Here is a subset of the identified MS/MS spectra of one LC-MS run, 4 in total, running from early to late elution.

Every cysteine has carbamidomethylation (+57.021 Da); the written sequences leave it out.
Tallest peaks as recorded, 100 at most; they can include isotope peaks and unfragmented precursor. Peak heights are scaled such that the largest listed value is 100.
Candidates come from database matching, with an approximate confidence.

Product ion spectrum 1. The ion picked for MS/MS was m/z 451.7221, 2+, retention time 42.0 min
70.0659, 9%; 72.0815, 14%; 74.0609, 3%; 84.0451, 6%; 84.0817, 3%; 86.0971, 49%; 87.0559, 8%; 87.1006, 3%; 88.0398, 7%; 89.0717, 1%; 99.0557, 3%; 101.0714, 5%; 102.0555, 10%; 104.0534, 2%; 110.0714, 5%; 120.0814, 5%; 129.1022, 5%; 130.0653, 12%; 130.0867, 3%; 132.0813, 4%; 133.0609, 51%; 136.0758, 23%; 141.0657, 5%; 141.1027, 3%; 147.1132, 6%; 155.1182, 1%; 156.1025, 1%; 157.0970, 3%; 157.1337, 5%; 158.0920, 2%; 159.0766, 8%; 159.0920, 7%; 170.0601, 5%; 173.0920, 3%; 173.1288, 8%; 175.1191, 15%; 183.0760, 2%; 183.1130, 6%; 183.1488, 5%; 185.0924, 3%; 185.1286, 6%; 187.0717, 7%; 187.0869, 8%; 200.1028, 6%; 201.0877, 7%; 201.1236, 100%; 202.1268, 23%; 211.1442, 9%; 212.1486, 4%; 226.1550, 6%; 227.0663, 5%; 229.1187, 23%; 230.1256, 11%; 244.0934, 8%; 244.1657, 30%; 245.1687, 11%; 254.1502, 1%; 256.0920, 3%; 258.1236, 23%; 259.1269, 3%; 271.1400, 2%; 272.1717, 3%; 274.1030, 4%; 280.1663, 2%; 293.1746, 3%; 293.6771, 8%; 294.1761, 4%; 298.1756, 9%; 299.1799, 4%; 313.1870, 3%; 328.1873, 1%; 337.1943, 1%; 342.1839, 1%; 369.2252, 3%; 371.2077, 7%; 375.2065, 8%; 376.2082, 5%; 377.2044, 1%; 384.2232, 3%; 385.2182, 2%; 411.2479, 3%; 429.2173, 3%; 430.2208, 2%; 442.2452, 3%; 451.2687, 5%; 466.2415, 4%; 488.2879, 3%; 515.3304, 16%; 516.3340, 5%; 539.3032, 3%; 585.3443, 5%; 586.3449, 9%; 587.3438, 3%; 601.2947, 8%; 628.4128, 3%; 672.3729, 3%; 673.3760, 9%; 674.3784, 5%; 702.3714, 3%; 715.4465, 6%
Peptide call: AWLAQAEN, probability 0.85
Modified residues: none
Molecular formula: C40H59N11O13
Precursor error: +0.3 ppm
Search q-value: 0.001
Source protein: ATPase involved in DNA repair (FRAAL0957, Q0RS42)
Annotation: 133.06: y(1); 258.12: b(2); 371.21: b(3); 442.25: b(4); 244.09: y(2)-H2O; 230.13: a(2); 271.14: int(AQA); 313.19: int(LAQ); 384.22: int(LAQA); 84.05: imm. E-H2O; 86.10: imm. L/I; 87.06: imm. N; 101.07: imm. Q; 102.06: imm. E; 159.09: imm. W; 87.10: imm. L/I isotope; 259.13: b(2) isotope
Likely co-fragmented peptide: DLSPIMPK [z=2] - 147.11: y(1); 229.12: b(2); 244.17: y(2); 375.21: y(3); 488.29: y(4); 585.34: y(5); 672.37: y(6)

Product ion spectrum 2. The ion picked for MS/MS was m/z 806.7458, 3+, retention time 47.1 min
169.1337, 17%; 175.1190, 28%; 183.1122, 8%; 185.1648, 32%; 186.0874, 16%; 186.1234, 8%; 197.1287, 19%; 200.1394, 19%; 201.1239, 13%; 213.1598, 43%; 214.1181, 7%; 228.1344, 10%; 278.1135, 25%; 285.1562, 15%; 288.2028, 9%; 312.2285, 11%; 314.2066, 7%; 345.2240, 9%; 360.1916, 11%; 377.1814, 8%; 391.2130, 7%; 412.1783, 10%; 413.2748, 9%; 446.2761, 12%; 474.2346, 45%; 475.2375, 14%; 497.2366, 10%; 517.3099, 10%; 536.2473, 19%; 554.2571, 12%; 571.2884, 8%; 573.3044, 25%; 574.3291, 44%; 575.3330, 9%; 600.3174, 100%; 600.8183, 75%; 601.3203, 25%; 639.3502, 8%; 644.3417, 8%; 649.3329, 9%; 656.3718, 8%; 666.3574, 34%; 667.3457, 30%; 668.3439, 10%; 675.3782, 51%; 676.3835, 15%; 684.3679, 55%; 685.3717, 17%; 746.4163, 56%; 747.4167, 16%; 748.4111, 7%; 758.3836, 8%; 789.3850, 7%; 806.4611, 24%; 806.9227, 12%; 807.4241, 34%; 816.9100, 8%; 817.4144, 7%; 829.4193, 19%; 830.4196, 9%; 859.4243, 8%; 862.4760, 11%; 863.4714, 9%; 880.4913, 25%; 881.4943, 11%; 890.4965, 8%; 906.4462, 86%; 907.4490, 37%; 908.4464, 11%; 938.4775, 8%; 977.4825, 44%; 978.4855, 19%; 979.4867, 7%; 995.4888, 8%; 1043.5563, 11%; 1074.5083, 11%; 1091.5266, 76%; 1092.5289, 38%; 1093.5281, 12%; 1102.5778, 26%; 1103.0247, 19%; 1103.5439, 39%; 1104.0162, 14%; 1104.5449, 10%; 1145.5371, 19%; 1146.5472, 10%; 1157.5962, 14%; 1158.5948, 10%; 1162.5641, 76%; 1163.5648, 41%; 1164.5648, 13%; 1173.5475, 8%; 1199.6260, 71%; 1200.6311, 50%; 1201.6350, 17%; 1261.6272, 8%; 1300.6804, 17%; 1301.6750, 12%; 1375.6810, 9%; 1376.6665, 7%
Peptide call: QVGQTGIPVYNVANACATGATAVR, probability 0.99
Modified residues: only the fixed ones
Molecular formula: C102H168N32O34S
Precursor error: +1.4 ppm
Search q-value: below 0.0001
Source protein: Thiolase, lipid-transfer protein (FRAAL3848, Q0RJ24)
Annotation: 175.12: y(1); 345.22: y(3); 446.28: y(4); 517.31: y(5); 574.33: y(6); 675.38: y(7); 746.42: y(8); 906.45: y(9); 977.48: y(10); 1091.53: y(11); 1162.56: y(12); 1261.63: y(13); 1375.68: y(14); 228.13: b(2); 285.16: b(3); 571.29: b(6); 684.37: b(7); 880.49: b(9); 1043.56: b(10); 1157.60: b(11); 1074.51: y(11)-NH3; 1145.54: y(12)-NH3; 859.42: y(17)-NH3++; 497.24: b(5)-NH3; 554.26: b(6)-NH3; 666.36: b(7)-H2O; 667.35: b(7)-NH3; 862.48: b(9)-H2O; 200.14: a(2); 656.37: a(7); 169.13: int(PV-CO); 186.09: int(GQ); 186.12: int(NV-CO); 197.13: int(PV); 214.12: int(NV); 278.11: int(YN); 360.19: int(PVY); 377.18: int(VYN); 474.23: int(PVYN); 573.30: int(PVYNV); 644.34: int(PVYNVA); 475.24: int(PVYN) isotope; 575.33: y(6) isotope; 668.34: b(7)-NH3 isotope; 676.38: y(7) isotope; 685.37: b(7) isotope; 747.42: y(8) isotope; 881.49: b(9) isotope; 907.45: y(9) isotope; 908.45: y(9) 2nd isotope; 978.49: y(10) isotope; 979.49: y(10) 2nd isotope; 1092.53: y(11) isotope; 1093.53: y(11) 2nd isotope; 1146.55: y(12)-NH3 isotope; 1158.59: b(11) isotope; 1163.56: y(12) isotope; 1164.56: y(12) 2nd isotope

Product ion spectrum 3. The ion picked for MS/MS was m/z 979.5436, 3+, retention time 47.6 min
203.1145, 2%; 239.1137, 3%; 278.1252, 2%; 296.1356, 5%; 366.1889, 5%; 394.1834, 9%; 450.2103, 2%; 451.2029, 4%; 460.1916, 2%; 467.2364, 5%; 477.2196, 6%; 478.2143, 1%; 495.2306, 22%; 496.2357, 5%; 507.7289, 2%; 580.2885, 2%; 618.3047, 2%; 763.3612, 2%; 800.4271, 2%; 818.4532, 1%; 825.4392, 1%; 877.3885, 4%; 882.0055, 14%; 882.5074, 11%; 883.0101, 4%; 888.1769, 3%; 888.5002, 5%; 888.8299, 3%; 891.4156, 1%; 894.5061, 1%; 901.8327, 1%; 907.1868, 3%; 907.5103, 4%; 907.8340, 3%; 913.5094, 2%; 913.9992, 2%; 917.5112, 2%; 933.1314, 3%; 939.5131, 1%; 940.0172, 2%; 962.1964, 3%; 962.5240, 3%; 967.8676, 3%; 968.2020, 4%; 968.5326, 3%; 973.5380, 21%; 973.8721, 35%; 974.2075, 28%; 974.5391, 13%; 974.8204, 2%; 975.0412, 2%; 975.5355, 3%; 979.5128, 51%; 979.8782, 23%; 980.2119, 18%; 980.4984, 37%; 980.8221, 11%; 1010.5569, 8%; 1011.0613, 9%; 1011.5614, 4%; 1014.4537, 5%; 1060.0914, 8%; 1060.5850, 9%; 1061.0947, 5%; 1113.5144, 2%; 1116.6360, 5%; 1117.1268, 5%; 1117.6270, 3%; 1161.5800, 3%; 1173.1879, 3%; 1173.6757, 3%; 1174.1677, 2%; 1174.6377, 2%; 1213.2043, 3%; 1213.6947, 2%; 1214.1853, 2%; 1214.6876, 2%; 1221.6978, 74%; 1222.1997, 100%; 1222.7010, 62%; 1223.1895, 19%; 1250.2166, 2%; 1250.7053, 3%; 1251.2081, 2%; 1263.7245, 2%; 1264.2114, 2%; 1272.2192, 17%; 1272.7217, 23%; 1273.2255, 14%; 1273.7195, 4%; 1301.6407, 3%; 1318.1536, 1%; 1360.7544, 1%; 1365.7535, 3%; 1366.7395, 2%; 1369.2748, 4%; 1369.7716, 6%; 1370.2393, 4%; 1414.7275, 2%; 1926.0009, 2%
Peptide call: AQGHTPLLVAADLQRPNAVNQLQVVGAR, probability 0.90
Modified residues: none
Molecular formula: C127H214N42O38
Precursor error: -0.5 ppm
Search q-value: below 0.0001
Source protein: Signal recognition particle protein (ffh, Q0RDP1)
Annotation: 1365.75: y(13); 882.01: y(16)++; 939.51: y(17)++; 1010.56: y(19)++; 1060.09: y(20)++; 1116.64: y(21)++; 1173.19: y(22)++; 1221.70: y(23)++; 1272.22: y(24)++; 1369.27: y(26)++; 394.18: b(4); 495.23: b(5); 818.45: b(8); 917.51: b(9); 1174.64: b(12); 1213.20: y(23)-NH3++; 1263.72: y(24)-NH3++; 1360.75: y(26)-NH3++; 239.11: b(3)-H2O; 477.22: b(5)-H2O; 800.43: b(8)-H2O; 366.19: a(4); 467.24: a(5); 973.54: precursor-H2O+++; 278.13: int(GHT-H2O); 296.14: int(GHT); 496.24: b(5) isotope; 882.51: y(16)++ isotope; 883.01: y(16)++ 2nd isotope; 940.02: y(17)++ isotope; 973.87: precursor-H2O+++ isotope; 974.21: precursor-H2O+++ 2nd isotope; 974.54: precursor-H2O+++ 3rd isotope; 1011.06: y(19)++ isotope; 1011.56: y(19)++ 2nd isotope; 1060.59: y(20)++ isotope; 1061.09: y(20)++ 2nd isotope; 1222.20: y(23)++ isotope; 1222.70: y(23)++ 2nd isotope; 1272.72: y(24)++ isotope; 1273.23: y(24)++ 2nd isotope; 1273.72: y(24)++ 3rd isotope; 1369.77: y(26)++ isotope

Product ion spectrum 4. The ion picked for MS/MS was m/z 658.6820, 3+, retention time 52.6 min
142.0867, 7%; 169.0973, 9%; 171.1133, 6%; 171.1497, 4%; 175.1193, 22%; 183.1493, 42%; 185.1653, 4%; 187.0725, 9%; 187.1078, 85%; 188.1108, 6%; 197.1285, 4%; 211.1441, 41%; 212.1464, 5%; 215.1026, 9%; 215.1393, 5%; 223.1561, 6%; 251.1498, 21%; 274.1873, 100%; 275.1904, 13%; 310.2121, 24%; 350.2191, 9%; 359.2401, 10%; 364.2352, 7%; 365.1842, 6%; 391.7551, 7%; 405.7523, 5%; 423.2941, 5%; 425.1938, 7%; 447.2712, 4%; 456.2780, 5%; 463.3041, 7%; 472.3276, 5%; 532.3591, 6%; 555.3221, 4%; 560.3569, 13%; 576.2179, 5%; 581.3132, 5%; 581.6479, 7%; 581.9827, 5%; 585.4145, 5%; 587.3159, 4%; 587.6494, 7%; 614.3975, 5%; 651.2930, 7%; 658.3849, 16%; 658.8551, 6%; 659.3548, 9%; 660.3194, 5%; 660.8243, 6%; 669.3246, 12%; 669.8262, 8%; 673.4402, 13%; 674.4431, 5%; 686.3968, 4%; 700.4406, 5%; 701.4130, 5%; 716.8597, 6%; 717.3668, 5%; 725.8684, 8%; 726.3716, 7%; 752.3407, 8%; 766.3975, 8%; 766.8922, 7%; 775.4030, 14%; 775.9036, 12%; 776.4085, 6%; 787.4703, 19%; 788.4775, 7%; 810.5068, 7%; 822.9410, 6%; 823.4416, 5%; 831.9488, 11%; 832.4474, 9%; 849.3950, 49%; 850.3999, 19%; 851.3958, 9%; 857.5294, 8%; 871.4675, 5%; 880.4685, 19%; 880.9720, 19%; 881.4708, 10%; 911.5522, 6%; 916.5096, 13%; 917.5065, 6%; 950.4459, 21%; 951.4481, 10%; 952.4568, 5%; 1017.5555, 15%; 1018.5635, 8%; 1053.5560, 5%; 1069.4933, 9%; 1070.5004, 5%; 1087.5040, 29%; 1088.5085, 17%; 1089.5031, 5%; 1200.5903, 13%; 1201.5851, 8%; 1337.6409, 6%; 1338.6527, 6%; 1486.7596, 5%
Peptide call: DVPLVIHLHTPTMMDVR, probability 0.99
Modified residues: none
Molecular formula: C87H144N24O24S2
Precursor error: +0.8 ppm
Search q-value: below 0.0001
Source protein: Glycosyl transferase (FRAAL1901, Q0RPI0)
Annotation: 175.12: y(1); 274.19: y(2); 651.29: y(5); 752.34: y(6); 849.40: y(7); 425.19: y(7)++; 950.45: y(8); 1087.50: y(9); 1200.59: y(10); 1337.64: y(11); 669.32: y(11)++; 725.87: y(12)++; 775.40: y(13)++; 831.95: y(14)++; 880.47: y(15)++; 587.32: y(15)+++; 215.10: b(2); 1069.49: y(9)-H2O; 660.32: y(11)-H2O++; 660.82: y(11)-NH3++; 716.86: y(12)-H2O++; 766.40: y(13)-H2O++; 822.94: y(14)-H2O++; 871.47: y(15)-H2O++; 187.11: a(2); 183.15: int(PL-CO); 197.13: int(VP); 211.14: int(PL); 223.16: int(IH-CO); 251.15: int(IH); 310.21: int(VPL); 350.22: int(VIH); 364.24: int(IHL); 423.29: int(PLVI); 463.30: int(LVIH); 560.36: int(PLVIH); 576.22: int(PTMMD); 673.44: int(PLVIHL); 188.11: a(2) isotope; 212.15: int(PL) isotope; 275.19: y(2) isotope; 587.65: y(15)+++ isotope; 669.83: y(11)++ isotope; 674.44: int(PLVIHL) isotope; 717.37: y(12)-H2O++ isotope; 726.37: y(12)++ isotope; 766.89: y(13)-H2O++ isotope; 775.90: y(13)++ isotope; 776.41: y(13)++ 2nd isotope; 823.44: y(14)-H2O++ isotope; 832.45: y(14)++ isotope; 850.40: y(7) isotope; 851.40: y(7) 2nd isotope; 880.97: y(15)++ isotope; 881.47: y(15)++ 2nd isotope; 951.45: y(8) isotope; 952.46: y(8) 2nd isotope; 1070.50: y(9)-H2O isotope; 1088.51: y(9) isotope; 1089.50: y(9) 2nd isotope; 1201.59: y(10) isotope; 1338.65: y(11) isotope

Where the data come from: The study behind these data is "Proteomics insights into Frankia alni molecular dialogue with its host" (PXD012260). Origin (species): Frankia alni ACN14a. Conditions of this sample: strain: ACN14a. Proteins were cut into peptides with trypsin. For these measurements the instrument was Q Exactive.